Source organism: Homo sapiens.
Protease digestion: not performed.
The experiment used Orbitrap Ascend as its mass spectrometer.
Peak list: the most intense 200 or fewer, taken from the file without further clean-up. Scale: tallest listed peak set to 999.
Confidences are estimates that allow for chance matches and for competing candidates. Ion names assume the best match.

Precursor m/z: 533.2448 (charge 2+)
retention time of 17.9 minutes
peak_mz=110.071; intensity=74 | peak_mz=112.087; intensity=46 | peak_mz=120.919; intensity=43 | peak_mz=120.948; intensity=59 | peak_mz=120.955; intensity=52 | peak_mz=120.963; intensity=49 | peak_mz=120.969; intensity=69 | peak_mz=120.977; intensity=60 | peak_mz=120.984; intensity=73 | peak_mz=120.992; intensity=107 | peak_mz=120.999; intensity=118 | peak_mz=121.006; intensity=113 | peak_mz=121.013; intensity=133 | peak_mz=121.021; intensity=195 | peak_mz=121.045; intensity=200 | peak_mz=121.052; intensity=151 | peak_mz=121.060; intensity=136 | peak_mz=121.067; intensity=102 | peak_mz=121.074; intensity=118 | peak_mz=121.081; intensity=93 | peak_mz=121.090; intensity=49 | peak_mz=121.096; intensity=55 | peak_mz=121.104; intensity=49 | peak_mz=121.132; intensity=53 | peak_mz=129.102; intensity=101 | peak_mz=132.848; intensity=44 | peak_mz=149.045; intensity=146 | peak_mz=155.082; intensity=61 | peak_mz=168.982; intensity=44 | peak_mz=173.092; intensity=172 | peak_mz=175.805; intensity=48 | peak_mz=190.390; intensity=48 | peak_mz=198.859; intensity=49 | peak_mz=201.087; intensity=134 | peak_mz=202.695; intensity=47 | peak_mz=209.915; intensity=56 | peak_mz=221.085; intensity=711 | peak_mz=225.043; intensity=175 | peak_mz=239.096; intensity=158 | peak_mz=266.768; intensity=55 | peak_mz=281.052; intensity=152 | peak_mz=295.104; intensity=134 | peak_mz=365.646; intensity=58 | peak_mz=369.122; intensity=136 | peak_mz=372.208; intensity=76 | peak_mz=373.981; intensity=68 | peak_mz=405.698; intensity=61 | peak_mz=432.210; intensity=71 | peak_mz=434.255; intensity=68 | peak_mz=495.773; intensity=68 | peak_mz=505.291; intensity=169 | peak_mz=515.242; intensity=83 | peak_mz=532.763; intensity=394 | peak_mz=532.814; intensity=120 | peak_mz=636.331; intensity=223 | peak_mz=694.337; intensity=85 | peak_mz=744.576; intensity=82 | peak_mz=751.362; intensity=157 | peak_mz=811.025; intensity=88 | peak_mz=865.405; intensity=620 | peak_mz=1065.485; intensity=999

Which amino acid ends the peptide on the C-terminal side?
Arginine, written R.

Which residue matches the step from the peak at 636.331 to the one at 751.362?
A residue mass of 115.027, that of aspartate (D), matches the observed gap of 115.031.

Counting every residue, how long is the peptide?
Peptide length = 9 residues.

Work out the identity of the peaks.
m/z 1065.485: precursor
m/z 865.405: y7
m/z 636.331: y5
m/z 173.092: a2
m/z 505.291: y4
m/z 751.362: y6
m/z 201.087: b2
m/z 434.255: y3
m/z 112.087: imm(R-NH3)

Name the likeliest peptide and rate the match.
AENDMAMKR
ID confidence: 0.99

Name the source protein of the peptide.
Calmodulin-regulated spectrin-associated protein 2 (CAMSAP2, Q08AD1), residues 1171 to 1179.

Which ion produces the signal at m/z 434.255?
You are looking at y3 at m/z 434.255, which corresponds to the last 3 residues (MKR), charge 1+.